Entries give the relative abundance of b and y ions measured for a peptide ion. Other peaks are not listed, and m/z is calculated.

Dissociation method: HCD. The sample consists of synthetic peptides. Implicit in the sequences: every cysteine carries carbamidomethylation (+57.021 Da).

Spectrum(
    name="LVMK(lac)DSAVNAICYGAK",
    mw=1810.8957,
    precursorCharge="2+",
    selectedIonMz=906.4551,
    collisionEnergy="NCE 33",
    m_z=[147.1128, 213.1598, 218.1499, 275.1714, 344.2002, 438.2347, 544.3163],
    RelativeIntensity=[19, 100, 12, 38, 12, 59, 12],
    annotation=["y1", "b2", "y2", "y3", "b3", "y4", "b4"]
)

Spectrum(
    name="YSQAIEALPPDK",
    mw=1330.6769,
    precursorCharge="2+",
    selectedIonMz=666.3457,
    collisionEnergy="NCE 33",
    m_z=[147.1128, 251.1026, 262.1397, 359.1925, 379.1612, 450.1983, 456.2453, 563.2824, 569.3293, 640.3665, 763.3621, 769.4091, 882.4931, 953.5302],
    RelativeIntensity=[38, 17, 27, 11, 6, 10, 100, 24, 5, 7, 6, 13, 15, 10],
    annotation=["y1", "b2", "y2", "y3", "b3", "b4", "y4", "b5", "y5", "y6", "b7", "y7", "y8", "y9"]
)

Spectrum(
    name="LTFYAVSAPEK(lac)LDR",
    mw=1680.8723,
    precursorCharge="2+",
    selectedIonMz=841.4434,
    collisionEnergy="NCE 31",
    m_z=[175.1190, 215.1390, 290.1459, 362.2074, 403.2299, 525.2708, 596.3079, 603.3461, 732.3887, 754.3876, 829.4414, 900.4785, 987.5106, 1086.5790, 1157.6161, 1320.6794, 1467.7478],
    RelativeIntensity=[67, 24, 8, 6, 7, 29, 11, 14, 3, 5, 76, 25, 100, 46, 33, 13, 3],
    annotation=["y1", "b2", "y2", "b3", "y3", "b4", "b5", "y4", "y5", "b13²⁺", "y6", "y7", "y8", "y9", "y10", "y11", "y12"]
)

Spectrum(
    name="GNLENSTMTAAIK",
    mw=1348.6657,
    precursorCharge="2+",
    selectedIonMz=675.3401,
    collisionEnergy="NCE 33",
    m_z=[147.1128, 172.0717, 260.1969, 285.1557, 331.2340, 402.2711, 503.3188, 634.3593, 735.4069, 822.4390, 936.4819, 1065.5245],
    RelativeIntensity=[100, 82, 41, 30, 15, 11, 13, 18, 16, 24, 51, 32],
    annotation=["y1", "b2", "y2", "b3", "y3", "y4", "y5", "y6", "y7", "y8", "y9", "y10"]
)